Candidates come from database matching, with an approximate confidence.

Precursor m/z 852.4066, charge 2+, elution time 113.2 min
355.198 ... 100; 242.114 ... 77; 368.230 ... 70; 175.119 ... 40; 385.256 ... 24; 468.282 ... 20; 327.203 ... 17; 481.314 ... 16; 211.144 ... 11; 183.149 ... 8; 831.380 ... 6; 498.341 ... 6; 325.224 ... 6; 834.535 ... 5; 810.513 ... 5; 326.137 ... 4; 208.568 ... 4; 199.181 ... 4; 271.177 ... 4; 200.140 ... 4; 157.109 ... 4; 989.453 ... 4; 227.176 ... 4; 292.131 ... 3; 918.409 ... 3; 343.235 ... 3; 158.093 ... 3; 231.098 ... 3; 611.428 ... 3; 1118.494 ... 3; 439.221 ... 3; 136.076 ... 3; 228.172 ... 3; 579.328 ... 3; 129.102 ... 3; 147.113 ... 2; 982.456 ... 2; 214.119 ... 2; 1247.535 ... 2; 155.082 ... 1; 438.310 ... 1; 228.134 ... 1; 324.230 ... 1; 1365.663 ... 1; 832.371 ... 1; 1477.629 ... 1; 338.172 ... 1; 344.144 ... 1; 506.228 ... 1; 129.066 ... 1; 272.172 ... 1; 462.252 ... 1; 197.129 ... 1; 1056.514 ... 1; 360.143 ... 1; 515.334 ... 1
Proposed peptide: ILTEEEASPQGQMDR, probable
PTMs: none | Chemical formula: C69H114N20O28S | Calculated monoisotopic mass: 1702.7832 Da | Error: +9.1 ppm | Observed mass: 1702.799 Da | Residues whose order the peaks leave open: T3-E4, P9-D14
Annotation:
y1-H2O: 157.109
y1-NH3: 158.093
y1: 175.119
a2: 199.181
b2: 227.176
y7: 831.380
y8: 918.409
y9: 989.453
y10: 1118.494
y11: 1247.535
y13: 1477.629

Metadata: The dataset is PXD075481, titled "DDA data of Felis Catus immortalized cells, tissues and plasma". The sample was prepared from Felis catus. The sample: material: brain tissue; health: healthy. Digestion enzyme: trypsin. Fragment spectra were generated by HCD and measured on Q Exactive HF.